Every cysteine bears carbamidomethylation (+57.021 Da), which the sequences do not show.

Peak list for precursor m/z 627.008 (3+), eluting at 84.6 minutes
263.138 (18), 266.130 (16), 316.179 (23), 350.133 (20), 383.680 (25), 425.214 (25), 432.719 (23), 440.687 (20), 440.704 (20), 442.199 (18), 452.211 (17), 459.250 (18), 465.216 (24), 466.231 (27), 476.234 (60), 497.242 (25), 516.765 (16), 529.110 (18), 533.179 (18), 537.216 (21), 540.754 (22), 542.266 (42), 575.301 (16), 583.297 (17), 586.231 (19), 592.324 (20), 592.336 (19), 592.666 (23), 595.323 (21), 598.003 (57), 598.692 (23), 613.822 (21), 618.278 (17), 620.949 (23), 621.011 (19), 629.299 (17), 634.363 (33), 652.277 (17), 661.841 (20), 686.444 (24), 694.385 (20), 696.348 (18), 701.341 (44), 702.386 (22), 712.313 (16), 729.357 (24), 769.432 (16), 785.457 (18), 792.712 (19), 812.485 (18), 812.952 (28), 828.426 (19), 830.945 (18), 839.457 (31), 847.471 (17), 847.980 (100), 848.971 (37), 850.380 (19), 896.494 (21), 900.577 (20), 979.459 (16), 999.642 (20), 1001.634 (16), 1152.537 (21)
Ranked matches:
1) SPAEMLHNVTLALELLK (98%)
Mods: none
Elemental formula: C84H143N21O25S
Monoisotopic mass: 1878.0285 Da
Explained intensity: 29%
Bonds covered: 8 of 16
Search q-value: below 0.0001
From protein: Gamma-parvin (PARVG, Q9HBI0)
Protein positions: 267-283
Protein's organism: Homo sapiens
Precursor neutral mass: 1878.002 Da
Specificity: one end was not made by the enzyme
Order not shown by the fragments: A3-L6, A12-K17
Explained peaks: 686.444 = y6+ | 900.577 = y8+ | 999.642 = y9+ | 847.980 = y15++ | 896.494 = y16++ | 598.003 = y16+++ | 629.299 = b6+ | 383.680 = b7++ | 440.704 = b8++ | 979.459 = b9+ | 540.754 = b10++ | 839.457 = y15-NH3++ | 621.011 = precursor-H2O+++ | 542.266 = internal-PAEML

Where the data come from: The biological source of the sample is Homo sapiens. Tissue ground under liquid nitrogen, lysed, TCA precipitated, trypsin digested; phosphopeptides enriched by IMAC; nanoElute reversed-phase gradient, timsTOF Pro in PASEF mode. The sample: material: esophagogastric junction tissue. The digesting enzyme was trypsin.